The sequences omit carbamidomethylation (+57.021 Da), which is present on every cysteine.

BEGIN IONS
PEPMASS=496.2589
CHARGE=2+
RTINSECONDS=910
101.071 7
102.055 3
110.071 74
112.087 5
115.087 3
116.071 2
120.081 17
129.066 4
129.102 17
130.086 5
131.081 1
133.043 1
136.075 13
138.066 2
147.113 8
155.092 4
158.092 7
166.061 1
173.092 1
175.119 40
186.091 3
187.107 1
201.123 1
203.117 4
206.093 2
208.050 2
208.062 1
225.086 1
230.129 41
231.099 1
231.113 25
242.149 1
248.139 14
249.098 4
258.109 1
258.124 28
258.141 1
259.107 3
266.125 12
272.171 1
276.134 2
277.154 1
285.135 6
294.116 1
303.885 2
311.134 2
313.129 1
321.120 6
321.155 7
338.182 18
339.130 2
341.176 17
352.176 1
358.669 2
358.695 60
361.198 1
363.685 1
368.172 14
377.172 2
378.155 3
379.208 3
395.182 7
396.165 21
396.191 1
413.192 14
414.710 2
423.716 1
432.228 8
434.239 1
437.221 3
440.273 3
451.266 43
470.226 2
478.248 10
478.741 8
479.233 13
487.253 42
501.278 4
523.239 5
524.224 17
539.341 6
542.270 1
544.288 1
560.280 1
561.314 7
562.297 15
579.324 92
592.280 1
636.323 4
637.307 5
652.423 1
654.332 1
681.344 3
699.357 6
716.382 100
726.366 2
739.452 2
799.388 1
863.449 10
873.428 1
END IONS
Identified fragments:
- a1, 101.07
- H immonium, 110.07
- R-NH3 immonium, 112.09
- F immonium, 120.08
- Y immonium, 136.08
- y1-NH3, 158.09
- y1, 175.12
- internal-QL, 242.15
- a2, 248.14
- b2-H2O, 258.12
- b2-NH3, 259.11
- internal-HQ, 266.13
- b2, 276.13
- internal-LY, 277.15
- internal-FH, 285.14
- y2-NH3, 321.16
- y2, 338.18
- y5^2+, 358.70
- internal-HQL, 379.21
- b3-H2O, 395.18
- b3-NH3, 396.17
- b3, 413.19
- y6-NH3^2+, 423.72
- y6^2+, 432.23
- y3-NH3, 434.24
- y3, 451.27
- parent-H2O^2+, 487.25
- b4-H2O, 523.24
- b4-NH3, 524.22
- internal-HQLY, 542.27
- y4-H2O, 561.31
- y4-NH3, 562.30
- y4, 579.32
- b5-H2O, 636.32
- b5-NH3, 637.31
- b5, 654.33
- y5-NH3, 699.36
- y5, 716.38
- b6-H2O, 799.39
- y6, 863.45
Ranking:
* QFHQLYR, 99%
Modifications: none | Formula: C46H66N14O11 | Precursor error: -0.3 ppm | Backbone bonds with an ion: 6 of 6 | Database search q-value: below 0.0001 | Protein: Intraflagellar transport protein 27 homolog (IFT27, Q9BW83) | Location: 170-176 | Observed mass: 990.503 Da

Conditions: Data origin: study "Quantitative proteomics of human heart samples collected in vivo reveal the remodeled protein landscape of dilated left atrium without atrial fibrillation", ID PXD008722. The biological source of the sample is Homo sapiens. Proteolysis was carried out with trypsin. Mass spectrometer: Q Exactive. Fragmentation method: HCD.